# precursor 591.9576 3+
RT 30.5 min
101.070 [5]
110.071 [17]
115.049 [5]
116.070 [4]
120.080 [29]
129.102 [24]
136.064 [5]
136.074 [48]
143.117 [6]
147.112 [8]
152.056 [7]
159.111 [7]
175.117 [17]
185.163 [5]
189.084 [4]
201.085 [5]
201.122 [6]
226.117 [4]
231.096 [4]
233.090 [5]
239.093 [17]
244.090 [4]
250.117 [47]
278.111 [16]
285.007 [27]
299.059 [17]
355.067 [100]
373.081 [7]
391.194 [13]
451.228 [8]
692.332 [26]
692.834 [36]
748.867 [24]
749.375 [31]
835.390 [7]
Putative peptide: NYIYQGIAERDFER [0.90]
Monoisotopic mass: 1772.8482 Da
Precursor mass error: +1.6 ppm
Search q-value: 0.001
From protein: 16 kDa heat shock protein A (VC_0018, Q9KVX0)
Residues: 84-97
Taxon: Vibrio cholerae
Order not fixed by the main ion series: N1-Y2, Y4-D11, F12-E13
Fragment assignments: imm Y (136.07); a2 (250.12); y11 2+ 13C (692.83); y12 2+ 13C (749.38); imm F (120.08); y11 2+ (692.33); y12 2+ (748.87); y1 (175.12); b2 (278.11); b3 (391.19); y3 (451.23); b7-NH3 (835.39); imm Q (101.07); int(AE) (201.09); y3 2+ (226.12)

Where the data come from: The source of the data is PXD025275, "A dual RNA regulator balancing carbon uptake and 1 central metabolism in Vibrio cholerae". Sample from Vibrio cholerae O1 biovar El Tor str. N16961. Sample conditions: material: cell lysate immunoprecipitate; genotype: wild type with SPA-tagged vcdP over-expression plasmid; treatment: anti-FLAG pull-down; medium: LB; time: mid-log phase. Cleavage enzyme: trypsin. The instrument was Q Exactive Plus, and the fragmentation method was HCD.